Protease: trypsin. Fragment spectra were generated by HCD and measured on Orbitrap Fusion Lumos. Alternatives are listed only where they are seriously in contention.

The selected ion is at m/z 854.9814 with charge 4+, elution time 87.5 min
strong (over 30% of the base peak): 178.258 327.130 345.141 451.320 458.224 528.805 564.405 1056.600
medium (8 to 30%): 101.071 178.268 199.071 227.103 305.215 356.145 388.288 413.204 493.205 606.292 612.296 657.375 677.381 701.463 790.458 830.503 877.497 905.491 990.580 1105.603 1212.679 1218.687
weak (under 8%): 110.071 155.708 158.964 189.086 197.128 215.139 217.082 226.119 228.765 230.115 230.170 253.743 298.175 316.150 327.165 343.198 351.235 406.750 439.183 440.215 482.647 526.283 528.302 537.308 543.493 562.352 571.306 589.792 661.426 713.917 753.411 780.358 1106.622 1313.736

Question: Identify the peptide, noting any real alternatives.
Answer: DTQLITVDEK[+304.2071]LDITTLTGVPEEHIK[+304.2071]
ID confidence: 99%

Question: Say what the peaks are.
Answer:
* 451.320 = y_1
* 564.405 = y_2
* 701.463 = y_3
* 351.235 = y_3²⁺
* 830.503 = y_4
* 1056.600 = y_6
* 528.805 = y_6²⁺
* 1212.679 = y_8
* 1313.736 = y_9
* 657.375 = y_9²⁺
* 713.917 = y_10²⁺
* 217.082 = b_2
* 345.141 = b_3
* 458.224 = b_4
* 571.306 = b_5
* 406.750 = y_4-H2O²⁺
* 199.071 = b_2-H2O
* 327.130 = b_3-H2O
* 440.215 = b_4-H2O
* 753.411 = b_7-H2O
* 189.086 = a_2
* 197.128 = internal-VP
* 215.139 = internal-IT
* 227.103 = internal-PE
* 230.115 = internal-TQ
* 316.150 = internal-TVD
* 343.198 = internal-TQL
* 356.145 = internal-PEE
* 493.205 = internal-PEEH
* 562.352 = internal-EK[+304.2071]
* 606.292 = internal-PEEHI
* 677.381 = internal-DEK[+304.2071]
* 790.458 = internal-DEK[+304.2071]L
* 101.071 = imm(Q)
* 110.071 = imm(H)
* 305.215 = cleaved tag